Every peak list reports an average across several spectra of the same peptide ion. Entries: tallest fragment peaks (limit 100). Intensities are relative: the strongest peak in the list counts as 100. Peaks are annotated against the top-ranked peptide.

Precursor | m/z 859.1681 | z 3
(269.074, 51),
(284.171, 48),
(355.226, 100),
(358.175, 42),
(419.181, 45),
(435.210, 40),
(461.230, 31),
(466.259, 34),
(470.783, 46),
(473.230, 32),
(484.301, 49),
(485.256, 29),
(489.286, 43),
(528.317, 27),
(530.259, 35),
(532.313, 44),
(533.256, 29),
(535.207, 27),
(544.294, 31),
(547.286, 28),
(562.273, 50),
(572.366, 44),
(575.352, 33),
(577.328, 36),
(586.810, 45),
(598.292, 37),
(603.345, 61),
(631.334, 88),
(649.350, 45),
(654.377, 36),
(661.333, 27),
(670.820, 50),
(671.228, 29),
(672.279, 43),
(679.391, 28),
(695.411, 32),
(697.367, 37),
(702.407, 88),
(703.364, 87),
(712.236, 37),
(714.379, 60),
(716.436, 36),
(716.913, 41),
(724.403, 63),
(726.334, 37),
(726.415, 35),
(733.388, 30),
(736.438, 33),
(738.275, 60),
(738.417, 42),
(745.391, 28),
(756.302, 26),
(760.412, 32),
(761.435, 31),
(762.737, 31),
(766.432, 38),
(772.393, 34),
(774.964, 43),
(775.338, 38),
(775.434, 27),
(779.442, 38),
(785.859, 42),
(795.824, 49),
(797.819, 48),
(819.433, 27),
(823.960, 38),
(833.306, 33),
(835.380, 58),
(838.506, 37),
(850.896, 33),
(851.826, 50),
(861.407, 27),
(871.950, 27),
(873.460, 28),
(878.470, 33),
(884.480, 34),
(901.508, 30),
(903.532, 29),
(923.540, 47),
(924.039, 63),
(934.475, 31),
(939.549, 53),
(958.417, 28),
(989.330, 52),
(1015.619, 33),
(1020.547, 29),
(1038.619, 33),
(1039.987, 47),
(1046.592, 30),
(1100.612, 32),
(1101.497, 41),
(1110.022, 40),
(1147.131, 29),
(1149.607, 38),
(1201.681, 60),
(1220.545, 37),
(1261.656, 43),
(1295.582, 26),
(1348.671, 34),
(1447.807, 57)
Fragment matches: 284.171 (y(2)) | 355.226 (b(4)) | 466.259 (b(5)-18) | 603.345 (a(6)) | 631.334 (b(6)) | 654.377 (y(6)) | 724.403 (y(13)(2+)) | 838.506 (y(8)) | 884.480 (b(9)-18) | 923.540 (y(17)(2+)) | 924.039 (y(17)(2+) isotope) | 939.549 (y(9)) | 1038.619 (y(10)) | 1046.592 (y(19)(2+)) | 1201.681 (y(11)) | 1447.807 (y(13))
Best hit: AVIAEFVATLLFVYVTLATVIGHK, probability 99%
Modifications: none
Theoretical neutral mass: 2574.4825 Da
Share of listed intensity explained: 21%
Bond coverage: 11 of 23

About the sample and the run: Source organism: Zea mays. Precursor fragmentation: CID.